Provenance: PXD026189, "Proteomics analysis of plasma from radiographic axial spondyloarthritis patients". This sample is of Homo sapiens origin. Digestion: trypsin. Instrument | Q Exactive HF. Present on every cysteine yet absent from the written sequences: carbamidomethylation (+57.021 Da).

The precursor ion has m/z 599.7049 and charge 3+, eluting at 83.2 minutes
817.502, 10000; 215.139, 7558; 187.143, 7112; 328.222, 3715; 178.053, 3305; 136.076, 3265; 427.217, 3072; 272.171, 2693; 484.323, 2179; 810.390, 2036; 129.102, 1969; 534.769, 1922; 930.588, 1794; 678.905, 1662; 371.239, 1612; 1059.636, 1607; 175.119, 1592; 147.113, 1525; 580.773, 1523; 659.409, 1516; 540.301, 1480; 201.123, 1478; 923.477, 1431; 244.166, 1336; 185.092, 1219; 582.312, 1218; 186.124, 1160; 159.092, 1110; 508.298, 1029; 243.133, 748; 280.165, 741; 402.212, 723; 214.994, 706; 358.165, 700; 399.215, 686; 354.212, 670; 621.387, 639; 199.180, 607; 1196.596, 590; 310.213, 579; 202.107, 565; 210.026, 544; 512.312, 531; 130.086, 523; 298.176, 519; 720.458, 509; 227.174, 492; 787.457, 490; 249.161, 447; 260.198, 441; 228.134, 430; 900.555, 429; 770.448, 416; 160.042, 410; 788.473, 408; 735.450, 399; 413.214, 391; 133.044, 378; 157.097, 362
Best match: TLILPSLELPVLHVPR
How sure: 0.99
PTMs: none
Elemental formula: C85H145N21O21
Backbone bonds with an ion: 12 of 15
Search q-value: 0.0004
Source protein: Apolipoprotein B-100 (APOB, P04114)
Taxon: Homo sapiens
Observed mass: 1796.093 Da
Stretches of unproven order: T1-L2, P5-L7
Peak identities: 175.119 y1 +R | 272.171 y2 +P | 371.239 y3 +V | 186.124 y3++ | 508.298 y4 +H | 621.387 y5 +L | 720.458 y6 +V | 817.502 y7 +P | 930.588 y8 +L | 1059.636 y9 +E | 678.905 y12++ +PSL | 735.450 y13++ +L | 215.139 b2 +TL | 328.222 b3 +I | 354.212 y3-NH3 | 310.213 b3-H2O | 187.143 a2 | 157.097 int PS-CO | 185.092 int PS | 199.180 int LI-CO | 201.123 int SL | 227.174 int LI | 243.133 int LE | 280.165 int LPS-H2O | 298.176 int LPS | 427.217 int PSLE | 540.301 int PSLEL